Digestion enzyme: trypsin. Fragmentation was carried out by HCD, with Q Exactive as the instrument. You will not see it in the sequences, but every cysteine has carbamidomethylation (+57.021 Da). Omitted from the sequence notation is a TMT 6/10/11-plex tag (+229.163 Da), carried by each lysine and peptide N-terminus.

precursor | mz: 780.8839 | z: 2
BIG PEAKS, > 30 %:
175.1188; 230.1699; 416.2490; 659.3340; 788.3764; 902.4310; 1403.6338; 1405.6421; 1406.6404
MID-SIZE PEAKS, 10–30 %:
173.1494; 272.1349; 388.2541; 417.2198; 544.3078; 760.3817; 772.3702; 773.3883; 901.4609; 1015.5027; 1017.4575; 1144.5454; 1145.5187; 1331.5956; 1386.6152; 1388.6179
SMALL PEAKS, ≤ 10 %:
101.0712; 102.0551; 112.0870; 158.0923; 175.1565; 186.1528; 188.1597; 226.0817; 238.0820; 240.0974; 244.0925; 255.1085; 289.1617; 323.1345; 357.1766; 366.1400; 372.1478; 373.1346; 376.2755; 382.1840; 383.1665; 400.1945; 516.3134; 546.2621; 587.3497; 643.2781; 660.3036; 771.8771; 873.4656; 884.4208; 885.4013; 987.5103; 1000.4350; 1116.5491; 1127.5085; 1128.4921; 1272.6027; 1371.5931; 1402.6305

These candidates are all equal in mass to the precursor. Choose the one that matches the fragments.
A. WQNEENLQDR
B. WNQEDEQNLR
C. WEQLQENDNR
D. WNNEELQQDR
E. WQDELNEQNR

E, i.e. WQDELNEQNR.

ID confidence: very strong, 99%
Peak identities:
Q immonium	101.0712
E immonium	102.0551
R-NH3 immonium	112.0870
y1-NH3	158.0923
y1	175.1188
cleaved tag	230.1699
internal QD	244.0925
y2-NH3	272.1349
y2	289.1617
internal ELN	357.1766
internal NEQ	372.1478
internal QDE	373.1346
a1	388.2541
y3-NH3	400.1945
b1	416.2490
y3	417.2198
a2	516.3134
b2	544.3078
y4	546.2621
y5-NH3	643.2781
b3	659.3340
y5	660.3036
a4	760.3817
precursor-H2O++	771.8771
precursor-NH3++	772.3702
y6	773.3883
b4	788.3764
a5	873.4656
y7-NH3	885.4013
b5	901.4609
y7	902.4310
a6	987.5103
y8-NH3	1000.4350
b6	1015.5027
y8	1017.4575
a7	1116.5491
b7-NH3	1127.5085
y9-NH3	1128.4921
b7	1144.5454
y9	1145.5187
b8	1272.6027